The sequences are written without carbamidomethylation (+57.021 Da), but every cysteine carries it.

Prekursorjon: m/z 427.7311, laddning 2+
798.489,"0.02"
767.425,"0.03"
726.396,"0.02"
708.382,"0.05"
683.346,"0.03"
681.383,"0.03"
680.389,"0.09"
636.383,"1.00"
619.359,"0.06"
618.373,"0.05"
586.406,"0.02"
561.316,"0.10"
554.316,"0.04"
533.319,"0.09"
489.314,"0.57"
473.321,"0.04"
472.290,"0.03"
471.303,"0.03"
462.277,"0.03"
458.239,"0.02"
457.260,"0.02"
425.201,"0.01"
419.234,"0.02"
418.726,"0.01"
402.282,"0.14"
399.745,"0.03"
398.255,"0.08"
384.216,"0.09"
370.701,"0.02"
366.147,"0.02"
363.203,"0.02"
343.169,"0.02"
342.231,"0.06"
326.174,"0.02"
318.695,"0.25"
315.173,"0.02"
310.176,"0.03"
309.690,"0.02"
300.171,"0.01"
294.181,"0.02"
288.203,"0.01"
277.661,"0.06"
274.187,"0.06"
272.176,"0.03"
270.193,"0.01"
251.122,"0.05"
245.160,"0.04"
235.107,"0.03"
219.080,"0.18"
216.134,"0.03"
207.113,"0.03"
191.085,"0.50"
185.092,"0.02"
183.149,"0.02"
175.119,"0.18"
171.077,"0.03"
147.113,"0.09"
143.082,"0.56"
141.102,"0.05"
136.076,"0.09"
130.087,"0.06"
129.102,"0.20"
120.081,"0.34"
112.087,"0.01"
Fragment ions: 175.12 y1; 274.19 y2; 402.28 y3; 489.31 y4; 245.16 y4(2+); 636.38 y5; 318.70 y5(2+); 767.43 y6; 384.22 y6(2+); 219.08 b2; 366.15 b3; 471.30 y4-18; 472.29 y4-17; 618.37 y5-18; 619.36 y5-17; 309.69 y5-18(2+); 191.09 a2; 418.73 parent-18(2+); 207.11 FS-28 internal; 216.13 SK internal; 235.11 FS internal; 363.20 FSK internal; 112.09 imm(R-17); 120.08 imm(F)
Likeliest peptide: SMFSKVR
Probability: 99%
Modified residues: none
Monoisotopic mass: 853.4480 Da
Intensity explained: 62%
Precursor neutral mass: 853.448 Da

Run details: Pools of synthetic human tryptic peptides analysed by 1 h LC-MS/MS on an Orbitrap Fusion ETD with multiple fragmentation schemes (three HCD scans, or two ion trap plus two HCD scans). Sample conditions: run type: standard. Fragmentation mode: HCD. Sample: chemically synthesised peptides.